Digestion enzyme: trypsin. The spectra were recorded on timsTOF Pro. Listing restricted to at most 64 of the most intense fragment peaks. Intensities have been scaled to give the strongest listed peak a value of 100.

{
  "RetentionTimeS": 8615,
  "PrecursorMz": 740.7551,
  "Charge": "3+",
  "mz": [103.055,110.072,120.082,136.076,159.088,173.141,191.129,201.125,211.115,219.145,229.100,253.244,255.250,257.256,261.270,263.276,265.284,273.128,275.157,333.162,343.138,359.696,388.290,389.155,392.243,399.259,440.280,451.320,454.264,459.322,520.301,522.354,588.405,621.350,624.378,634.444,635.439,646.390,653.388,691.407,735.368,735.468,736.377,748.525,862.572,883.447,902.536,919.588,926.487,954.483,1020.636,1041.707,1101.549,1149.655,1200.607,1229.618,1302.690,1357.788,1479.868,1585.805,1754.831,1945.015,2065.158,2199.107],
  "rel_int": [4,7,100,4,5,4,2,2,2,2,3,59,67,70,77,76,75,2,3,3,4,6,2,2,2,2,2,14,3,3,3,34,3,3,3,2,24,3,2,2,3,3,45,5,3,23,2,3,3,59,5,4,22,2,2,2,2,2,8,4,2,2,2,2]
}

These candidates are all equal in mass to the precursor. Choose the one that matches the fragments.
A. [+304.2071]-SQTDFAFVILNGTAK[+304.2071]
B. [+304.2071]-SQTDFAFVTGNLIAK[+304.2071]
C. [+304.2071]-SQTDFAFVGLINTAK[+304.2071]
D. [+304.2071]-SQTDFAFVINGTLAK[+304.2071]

Option B: [+304.2071]-SQTDFAFVTGNLIAK[+304.2071]. Matched b and y ions by option: 11 for A, 16 for B, 11 for C and 13 for D.

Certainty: very strong
Interpreted peaks: y1 = 451.320, y2 = 522.354, y3 = 635.439, y4 = 748.525, y5 = 862.572, y6 = 919.588, y7 = 1020.636, b1 = 392.243, b2 = 520.301, b3 = 621.350, b4 = 736.377, b5 = 883.447, b6 = 954.483, b7 = 1101.549, b8 = 1200.607, b12 = 1585.805, a6 = 926.487, imm(F) = 120.082